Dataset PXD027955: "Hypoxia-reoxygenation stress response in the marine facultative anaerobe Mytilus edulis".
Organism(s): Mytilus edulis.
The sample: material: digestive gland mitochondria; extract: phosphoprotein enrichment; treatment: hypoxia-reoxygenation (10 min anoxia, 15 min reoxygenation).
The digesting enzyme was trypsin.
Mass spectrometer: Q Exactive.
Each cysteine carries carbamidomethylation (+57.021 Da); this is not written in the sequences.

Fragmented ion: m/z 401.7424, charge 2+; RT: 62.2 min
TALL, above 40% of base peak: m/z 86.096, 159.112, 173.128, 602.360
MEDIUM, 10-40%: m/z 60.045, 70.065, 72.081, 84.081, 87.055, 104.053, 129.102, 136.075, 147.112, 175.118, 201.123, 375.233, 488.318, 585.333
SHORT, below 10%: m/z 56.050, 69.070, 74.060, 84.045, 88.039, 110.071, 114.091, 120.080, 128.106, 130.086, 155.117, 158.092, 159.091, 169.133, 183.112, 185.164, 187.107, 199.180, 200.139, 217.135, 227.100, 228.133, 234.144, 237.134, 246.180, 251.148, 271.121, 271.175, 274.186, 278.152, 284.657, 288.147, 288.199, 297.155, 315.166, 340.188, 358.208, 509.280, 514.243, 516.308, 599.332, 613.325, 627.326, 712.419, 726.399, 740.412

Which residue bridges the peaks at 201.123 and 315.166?
Gap 114.043: asparagine (N), residue mass 114.043.

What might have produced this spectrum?
* SLNISLR	confident

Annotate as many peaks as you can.
175.12 (y1), 288.20 (y2), 375.23 (y3), 488.32 (y4), 602.36 (y5), 201.12 (b2), 315.17 (b3), 158.09 (y1-17), 271.18 (y2-17), 358.21 (y3-17), 585.33 (y5-17), 183.11 (b2-18), 297.16 (b3-18), 60.05 (a1), 173.13 (a2), 200.14 (int. LN-28), 228.13 (int. LN), 86.10 (imm(L/I)), 87.06 (imm(N))

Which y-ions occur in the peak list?
y1, y2, y3, y4 and y5.